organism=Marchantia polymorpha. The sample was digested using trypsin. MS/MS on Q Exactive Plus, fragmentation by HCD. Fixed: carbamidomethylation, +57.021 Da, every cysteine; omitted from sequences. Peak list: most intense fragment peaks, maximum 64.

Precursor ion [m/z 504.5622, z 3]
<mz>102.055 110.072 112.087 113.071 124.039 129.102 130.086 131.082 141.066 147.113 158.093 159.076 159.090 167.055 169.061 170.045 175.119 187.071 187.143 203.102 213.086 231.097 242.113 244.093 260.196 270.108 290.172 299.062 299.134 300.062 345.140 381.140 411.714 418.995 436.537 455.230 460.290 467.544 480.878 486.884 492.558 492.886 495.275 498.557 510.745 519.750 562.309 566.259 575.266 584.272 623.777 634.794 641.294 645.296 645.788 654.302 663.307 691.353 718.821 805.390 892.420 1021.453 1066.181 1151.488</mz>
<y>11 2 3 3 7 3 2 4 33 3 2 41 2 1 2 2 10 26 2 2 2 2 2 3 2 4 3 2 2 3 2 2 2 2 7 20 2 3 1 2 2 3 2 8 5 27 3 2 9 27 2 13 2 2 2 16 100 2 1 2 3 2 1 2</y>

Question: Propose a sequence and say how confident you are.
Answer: GEGTEESNETFRR
Conf.: 99%

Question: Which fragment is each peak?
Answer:
imm. E: 102.055
imm. R-NH3: 112.087
y1-NH3: 158.093
a2: 159.076
b2-H2O: 169.061
y1: 175.119
b2: 187.071
TE-CO internal: 203.102
TE-H2O internal: 213.086
TE internal: 231.097
b3: 244.093
y4 2+: 290.172
b4: 345.140
y6 2+: 411.714
y7 2+: 455.230
parent-H2O 3+: 498.557
y8-H2O 2+: 510.745
y8 2+: 519.750
y4-NH3: 562.309
y9-H2O 2+: 575.266
y9 2+: 584.272
y10 2+: 634.794
y11-H2O 2+: 654.302
y11 2+: 663.307
y5-NH3: 691.353
y12-H2O 2+: 718.821
y6-NH3: 805.390
y7-NH3: 892.420

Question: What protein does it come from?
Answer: MGS-like domain-containing protein (AXG93_961s1090, A0A176VTH2), residues 250 to 262; it is shared, with other genes numbering 1.

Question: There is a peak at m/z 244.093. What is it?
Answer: Ion: b3. m/z: 244.093. Corresponds to the first 3 residues (GEG), charge 1+.

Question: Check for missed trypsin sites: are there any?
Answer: 1: after R12.

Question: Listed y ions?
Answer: y1, y4, y6, y7, y8, y9, y10 and y11.